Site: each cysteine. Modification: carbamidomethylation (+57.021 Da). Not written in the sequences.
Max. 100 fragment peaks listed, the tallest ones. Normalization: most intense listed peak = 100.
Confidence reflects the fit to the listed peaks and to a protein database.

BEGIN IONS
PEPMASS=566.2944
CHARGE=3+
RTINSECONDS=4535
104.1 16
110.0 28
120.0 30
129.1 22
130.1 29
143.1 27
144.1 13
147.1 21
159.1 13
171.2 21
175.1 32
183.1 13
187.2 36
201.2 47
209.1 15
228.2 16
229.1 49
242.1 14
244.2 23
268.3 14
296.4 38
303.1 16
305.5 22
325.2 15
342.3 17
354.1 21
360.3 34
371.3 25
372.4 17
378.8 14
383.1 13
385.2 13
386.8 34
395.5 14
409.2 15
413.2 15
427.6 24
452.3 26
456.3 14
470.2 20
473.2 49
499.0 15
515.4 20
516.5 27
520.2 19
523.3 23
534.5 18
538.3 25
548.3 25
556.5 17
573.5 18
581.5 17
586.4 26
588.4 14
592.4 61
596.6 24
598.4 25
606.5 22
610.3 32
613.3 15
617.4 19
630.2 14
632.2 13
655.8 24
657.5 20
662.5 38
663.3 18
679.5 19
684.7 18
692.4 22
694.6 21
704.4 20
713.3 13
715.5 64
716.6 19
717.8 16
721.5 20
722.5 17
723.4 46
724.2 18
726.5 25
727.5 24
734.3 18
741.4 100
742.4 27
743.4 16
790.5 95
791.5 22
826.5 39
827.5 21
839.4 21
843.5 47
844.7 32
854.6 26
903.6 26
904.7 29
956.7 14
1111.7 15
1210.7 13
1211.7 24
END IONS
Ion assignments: 741.4: b7 | 715.5: y6 | 592.4: b6-H2O | 473.2: y4 | 843.5: y7 | 723.4: b7-H2O | 360.3: y3 | 844.7: y7 iso1 | 610.3: b6 | 742.4: b7 iso1 | 452.3: b4 | 586.4: y5 | 371.3: b7²⁺ | 726.5: b13²⁺ | 523.3: b5 | 129.1: y1-H2O | 147.1: y1 | 716.6: y6 iso1 | 724.2: b7-H2O iso1 | 342.3: y3-H2O | 556.5: b10²⁺ | 104.1: M immonium | 209.1: b2 | 956.7: y8 | 456.3: y4-NH3
Candidate peptides:
* HAENASMLQELLNVK [99%]
PTMs: none
Error: -0.0 ppm
Share of listed intensity explained: 32%
Backbone bonds with an ion: 12 of 14
Source protein: Uncharacterized protein (TGME49_274120, S8GJQ7)
Protein positions: 101-115
Taxon: Toxoplasma gondii
Measured neutral mass: 1695.861 Da
Residues whose order the peaks leave open: H1-A2, E3-N4

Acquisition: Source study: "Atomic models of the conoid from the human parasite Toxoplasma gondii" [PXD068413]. Species: Toxoplasma gondii. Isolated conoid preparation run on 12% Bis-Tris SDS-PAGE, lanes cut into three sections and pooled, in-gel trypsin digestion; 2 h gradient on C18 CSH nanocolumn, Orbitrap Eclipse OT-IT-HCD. The peptides result from digestion with trypsin. Note that the instrument was Orbitrap Eclipse. MS2 resolution: low (0.5 m/z tolerance).